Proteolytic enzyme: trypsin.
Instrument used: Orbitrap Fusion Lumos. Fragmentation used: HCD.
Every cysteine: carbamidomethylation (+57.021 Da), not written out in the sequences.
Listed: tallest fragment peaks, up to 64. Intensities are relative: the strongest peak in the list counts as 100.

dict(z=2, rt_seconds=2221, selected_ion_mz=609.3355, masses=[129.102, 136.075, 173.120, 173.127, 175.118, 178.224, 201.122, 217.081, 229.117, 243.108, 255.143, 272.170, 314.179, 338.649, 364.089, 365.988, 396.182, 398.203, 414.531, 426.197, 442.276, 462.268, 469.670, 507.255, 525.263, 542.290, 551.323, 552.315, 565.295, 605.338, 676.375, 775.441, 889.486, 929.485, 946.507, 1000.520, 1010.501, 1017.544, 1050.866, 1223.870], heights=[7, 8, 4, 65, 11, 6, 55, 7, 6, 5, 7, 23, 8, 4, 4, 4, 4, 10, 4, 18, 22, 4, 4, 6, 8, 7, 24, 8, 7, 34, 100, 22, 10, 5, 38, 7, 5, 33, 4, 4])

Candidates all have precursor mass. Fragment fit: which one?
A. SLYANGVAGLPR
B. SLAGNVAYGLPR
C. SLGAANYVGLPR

B, namely SLAGNVAYGLPR.

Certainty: 0.99
Fragment assignments:
676.375	y6
173.127	a2
201.122	b2
605.338	y5
1017.544	y10
272.170	y2
775.441	y7
442.276	y4
426.197	b5-NH3
175.118	y1
889.486	y8
525.263	b6-NH3
136.075	immonium Y
255.143	y2-NH3
1000.520	y10-NH3
542.290	b6
243.108	internal-AGN